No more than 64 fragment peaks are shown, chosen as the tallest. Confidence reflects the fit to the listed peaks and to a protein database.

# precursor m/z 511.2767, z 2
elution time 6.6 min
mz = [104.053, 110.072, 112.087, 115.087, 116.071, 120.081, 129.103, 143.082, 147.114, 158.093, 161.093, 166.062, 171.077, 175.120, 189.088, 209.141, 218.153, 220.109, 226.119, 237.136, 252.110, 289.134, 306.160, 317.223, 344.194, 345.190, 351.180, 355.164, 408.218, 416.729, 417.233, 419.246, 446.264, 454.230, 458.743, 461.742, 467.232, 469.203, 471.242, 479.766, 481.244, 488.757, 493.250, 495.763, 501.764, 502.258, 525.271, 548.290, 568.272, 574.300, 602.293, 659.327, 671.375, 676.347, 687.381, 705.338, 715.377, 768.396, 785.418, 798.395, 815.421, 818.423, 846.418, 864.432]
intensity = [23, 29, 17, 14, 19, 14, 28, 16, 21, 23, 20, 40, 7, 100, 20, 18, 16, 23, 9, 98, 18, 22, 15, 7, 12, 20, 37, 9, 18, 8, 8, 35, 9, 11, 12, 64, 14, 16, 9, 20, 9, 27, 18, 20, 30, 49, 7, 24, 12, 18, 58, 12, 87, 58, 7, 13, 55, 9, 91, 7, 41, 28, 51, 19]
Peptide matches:
  VHNPQEVAK, probability 0.99
Mods: none
Monoisotopic mass: 1020.5352 Da
Mass error: +3.5 ppm
Explained intensity: 34%
Protein match: Ketoisovalerate oxidoreductase subunit VorA (DEACI_2535, A0A8S0XY86)
Protein positions: 178-186
Neutral mass: 1020.539 Da
Peptide ends: one end was not made by the enzyme
Order not fixed by the main ion series: P4-Q5
Peak assignments: 110.072 = imm(H), 129.103 = y1-H2O, 147.114 = y1, 209.141 = a2, 218.153 = y2, 237.136 = b2, 317.223 = y3, 351.180 = b3, 355.164 = int PQE, 446.264 = y4, 454.230 = int PQEV, 461.742 = y8 2+, 469.203 = int NPQE, 525.271 = int PQEVA, 671.375 = y6, 705.338 = b6, 768.396 = y7-NH3, 785.418 = y7

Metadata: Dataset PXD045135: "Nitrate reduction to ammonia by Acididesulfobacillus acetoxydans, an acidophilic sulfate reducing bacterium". Sample organism: Acididesulfobacillus acetoxydans. Recorded for this sample: strain: DSM 29876; material: cells; medium: anoxic basal medium with glycerol and yeast extract; time: mid-exponential phase; treatment: nitrate as electron acceptor (20 mM nitrate). Protease used: trypsin. MS2 spectra: HCD, acquired on Orbitrap Exploris 480.